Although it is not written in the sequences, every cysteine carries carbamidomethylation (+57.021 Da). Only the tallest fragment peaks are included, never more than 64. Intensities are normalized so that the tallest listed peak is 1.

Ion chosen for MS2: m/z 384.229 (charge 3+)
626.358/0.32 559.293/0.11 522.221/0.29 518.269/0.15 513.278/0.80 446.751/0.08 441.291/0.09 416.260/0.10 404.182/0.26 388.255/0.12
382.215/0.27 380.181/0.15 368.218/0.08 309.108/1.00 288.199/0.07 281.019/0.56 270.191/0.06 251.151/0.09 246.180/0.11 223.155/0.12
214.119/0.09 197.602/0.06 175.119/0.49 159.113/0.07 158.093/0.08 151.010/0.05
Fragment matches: 159.113 (y3(2+) +GIK) | 388.255 (y4 +A) | 270.191 (b2 +RL) | 513.278 (b4 +QD) | 626.358 (b5 +L) | 382.215 (b6(2+) +H)
Suggested sequence: RLQDLHAGIK [0.98]
Modifications: none
Chemical formula: C50H87N17O14
Theoretical neutral mass: 1149.6618 Da
Matched intensity: 29%
Bonds covered: 5 of 9
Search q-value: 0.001
Neutral mass: 1149.665 Da

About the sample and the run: The sample was sourced from Pseudomonas aeruginosa PAO1. Sample conditions: material: cells; medium: M9 minimal medium; time: 16 h (mid-log phase). The protease used was trypsin. The mass spectrometer used for acquisition was Q Exactive.